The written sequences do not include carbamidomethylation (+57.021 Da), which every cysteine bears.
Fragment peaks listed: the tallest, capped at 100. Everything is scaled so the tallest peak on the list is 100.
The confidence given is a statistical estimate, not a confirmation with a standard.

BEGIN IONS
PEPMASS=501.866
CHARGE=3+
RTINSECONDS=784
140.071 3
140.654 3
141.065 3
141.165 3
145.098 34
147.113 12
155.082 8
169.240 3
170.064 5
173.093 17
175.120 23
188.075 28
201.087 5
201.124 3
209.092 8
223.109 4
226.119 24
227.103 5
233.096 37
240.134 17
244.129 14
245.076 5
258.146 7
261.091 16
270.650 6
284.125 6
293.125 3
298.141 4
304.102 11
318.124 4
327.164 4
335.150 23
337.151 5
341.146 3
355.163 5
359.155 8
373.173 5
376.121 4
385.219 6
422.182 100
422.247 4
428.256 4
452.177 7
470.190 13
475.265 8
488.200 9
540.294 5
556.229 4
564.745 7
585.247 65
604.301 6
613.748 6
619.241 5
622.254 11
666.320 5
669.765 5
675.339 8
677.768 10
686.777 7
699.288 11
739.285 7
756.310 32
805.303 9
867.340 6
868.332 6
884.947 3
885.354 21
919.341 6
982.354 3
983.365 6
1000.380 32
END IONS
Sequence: MEDKDEGNYSCR (0.99)
Mods: only the fixed ones | Formula: C58H90N18O25S2 | Calculated mass: 1502.5766 Da
Marked peaks: 175.120 = y1 +R | 335.150 = y2 +C | 422.182 = y3 +S | 585.247 = y4 +Y | 293.125 = y4(2+) | 699.288 = y5 +N | 756.310 = y6 +G | 885.354 = y7 +E | 1000.380 = y8 +D | 564.745 = y9(2+) +K | 622.254 = y10(2+) +D | 686.777 = y11(2+) +E | 261.091 = b2 +ME | 376.121 = b3 +D | 619.241 = b5 +KD | 805.303 = b7 +EG | 919.341 = b8 +N | 318.124 = y2-17 | 284.125 = y4-18(2+) | 341.146 = y5-18(2+) | 739.285 = y6-17 | 867.340 = y7-18 | 868.332 = y7-17 | 556.229 = y9-17(2+) | 613.748 = y10-17(2+) | 677.768 = y11-18(2+) | 233.096 = a2 | 244.129 = int DK | 245.076 = int ED | 355.163 = int EDK-18 | 359.155 = int DKD | 373.173 = int EDK | 488.200 = int EDKD

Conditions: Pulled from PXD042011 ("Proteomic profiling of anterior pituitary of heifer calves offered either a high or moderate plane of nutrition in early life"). Sample species: Bos taurus. The sample: material: anterior pituitary; time: 21 weeks of age. Proteolysis was carried out with trypsin. Data were collected with HCD fragmentation on Q Exactive HF.